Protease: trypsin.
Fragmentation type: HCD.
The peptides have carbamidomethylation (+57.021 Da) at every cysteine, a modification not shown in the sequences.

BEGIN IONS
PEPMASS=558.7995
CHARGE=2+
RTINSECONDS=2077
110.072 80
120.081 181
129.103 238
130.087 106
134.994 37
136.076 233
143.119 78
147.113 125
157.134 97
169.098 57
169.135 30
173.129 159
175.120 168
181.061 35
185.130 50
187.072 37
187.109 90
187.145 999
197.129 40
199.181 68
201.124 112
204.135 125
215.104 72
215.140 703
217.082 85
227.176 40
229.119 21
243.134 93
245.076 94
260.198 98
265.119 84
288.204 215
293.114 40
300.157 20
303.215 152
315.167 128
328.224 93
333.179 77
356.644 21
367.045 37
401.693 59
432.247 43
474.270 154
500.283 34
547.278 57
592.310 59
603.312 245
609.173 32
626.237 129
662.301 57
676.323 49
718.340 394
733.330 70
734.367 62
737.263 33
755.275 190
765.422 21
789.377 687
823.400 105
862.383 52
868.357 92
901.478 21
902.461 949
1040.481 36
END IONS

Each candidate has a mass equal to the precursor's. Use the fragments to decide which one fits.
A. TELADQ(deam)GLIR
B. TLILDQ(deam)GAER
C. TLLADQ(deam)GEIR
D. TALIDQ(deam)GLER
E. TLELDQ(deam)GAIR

Selected: C, TLLADQ(deam)GEIR.

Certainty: 99%
Ion assignments: int. LA-CO at 157.134 | y1 at 175.120 | int. LA at 185.130 | int. AD at 187.072 | a2 at 187.145 | b2-H2O at 197.129 | int. LL-CO at 199.181 | b2 at 215.140 | int. DQ(deam)-CO at 217.082 | int. LL at 227.176 | int. EI at 243.134 | int. DQ(deam) at 245.076 | y2 at 288.204 | int. LAD at 300.157 | b3 at 328.224 | y4 at 474.270 | y5 at 603.312 | y6 at 718.340 | y7 at 789.377 | y8 at 902.461